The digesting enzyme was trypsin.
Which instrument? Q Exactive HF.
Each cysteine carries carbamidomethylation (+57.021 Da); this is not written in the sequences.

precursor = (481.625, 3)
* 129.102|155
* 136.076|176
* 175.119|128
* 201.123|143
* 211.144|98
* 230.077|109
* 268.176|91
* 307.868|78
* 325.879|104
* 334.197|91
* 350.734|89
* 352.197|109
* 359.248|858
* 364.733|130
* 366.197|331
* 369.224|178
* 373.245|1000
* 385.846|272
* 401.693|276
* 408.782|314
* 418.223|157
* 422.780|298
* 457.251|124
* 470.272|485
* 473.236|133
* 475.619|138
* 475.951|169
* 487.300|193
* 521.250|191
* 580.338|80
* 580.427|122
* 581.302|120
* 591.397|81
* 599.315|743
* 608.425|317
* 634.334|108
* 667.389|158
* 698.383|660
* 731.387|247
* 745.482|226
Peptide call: KRPLLHVETPPR (0.99)
Modified residues: none
Theoretical neutral mass: 1441.8518 Da
Measured neutral mass: 1441.853 Da
Order not shown by the fragments: K1-L5
Peak annotations:
| m/z | ion |
|---|---|
| 175.119 | y1 |
| 211.144 | internal PL |
| 268.176 | b2-17 |
| 352.197 | y3-17 |
| 364.733 | b6-17^2 |
| 369.224 | y3 |
| 373.245 | b6^2 |
| 418.223 | y7^2 |
| 422.780 | b7^2 |
| 470.272 | y4 |
| 475.619 | precursor-18^3 |
| 475.951 | precursor-17^3 |
| 487.300 | b8^2 |
| 580.427 | a5 |
| 581.302 | y5-18 |
| 591.397 | b5-17 |
| 599.315 | y5 |
| 608.425 | b5 |
| 698.383 | y6 |
| 745.482 | b6 |